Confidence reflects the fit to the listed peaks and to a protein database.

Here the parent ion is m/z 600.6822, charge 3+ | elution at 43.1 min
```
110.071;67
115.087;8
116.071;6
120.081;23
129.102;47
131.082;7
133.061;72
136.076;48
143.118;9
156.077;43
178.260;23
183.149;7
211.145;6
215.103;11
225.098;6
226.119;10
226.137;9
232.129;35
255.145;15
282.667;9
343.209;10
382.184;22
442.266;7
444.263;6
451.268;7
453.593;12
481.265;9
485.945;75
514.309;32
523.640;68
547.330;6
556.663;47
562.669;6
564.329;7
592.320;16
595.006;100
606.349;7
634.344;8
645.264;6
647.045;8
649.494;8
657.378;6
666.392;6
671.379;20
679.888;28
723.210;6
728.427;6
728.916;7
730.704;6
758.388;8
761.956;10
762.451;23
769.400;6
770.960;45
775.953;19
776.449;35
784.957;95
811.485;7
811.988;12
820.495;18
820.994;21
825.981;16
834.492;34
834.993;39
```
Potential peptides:
1. YSIVRRADRAAVPIVN	90%
PTMs: none; Monoisotopic mass: 1799.0166 Da; Precursor error: +4.5 ppm; Matched intensity: 40%; Bond coverage: 4 of 15; Protein: Collagen alpha-1(XVIII) chain (COL18A1, P39060); Species: Homo sapiens; Observed mass: 1799.025 Da
Peaks accounted for:
```
110.071;67 "none"
115.087;8 "none"
116.071;6 "none"
120.081;23 "none"
129.102;47 "none"
131.082;7 "none"
133.061;72 "y1"
136.076;48 "imm. Y"
143.118;9 "none"
156.077;43 "none"
178.260;23 "none"
183.149;7 "none"
211.145;6 "none"
215.103;11 "y2-NH3"
225.098;6 "none"
226.119;10 "none"
226.137;9 "none"
232.129;35 "y2"
255.145;15 "none"
282.667;9 "none"
343.209;10 "none"
382.184;22 "none"
442.266;7 "y4"
444.263;6 "none"
451.268;7 "none"
453.593;12 "none"
481.265;9 "b8^2"
485.945;75 "none"
514.309;32 "none"
523.640;68 "none"
547.330;6 "none"
556.663;47 "none"
562.669;6 "none"
564.329;7 "none"
592.320;16 "none"
595.006;100 "parent-NH3^3"
606.349;7 "none"
634.344;8 "none"
645.264;6 "none"
647.045;8 "none"
649.494;8 "none"
657.378;6 "none"
666.392;6 "none"
671.379;20 "b12-NH3^2"
679.888;28 "b12^2"
723.210;6 "none"
728.427;6 "none"
728.916;7 "none"
730.704;6 "none"
758.388;8 "none"
761.956;10 "none"
762.451;23 "none"
769.400;6 "none"
770.960;45 "none"
775.953;19 "b14-H2O^2"
776.449;35 "b14-NH3^2"
784.957;95 "b14^2"
811.485;7 "none"
811.988;12 "none"
820.495;18 "none"
820.994;21 "none"
825.981;16 "b15-NH3^2"
834.492;34 "b15^2"
834.993;39 "b15^2 iso1"
```

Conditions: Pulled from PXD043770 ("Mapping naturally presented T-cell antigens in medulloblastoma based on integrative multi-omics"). The sample is from Homo sapiens. Sample conditions: material: brain tumor tissue; clinical group: medulloblastoma; extract: HLA class II immunoprecipitation (Tü39 and L243). The samples were not digested with a protease. Instrument: Orbitrap Fusion Lumos (fragmentation by HCD).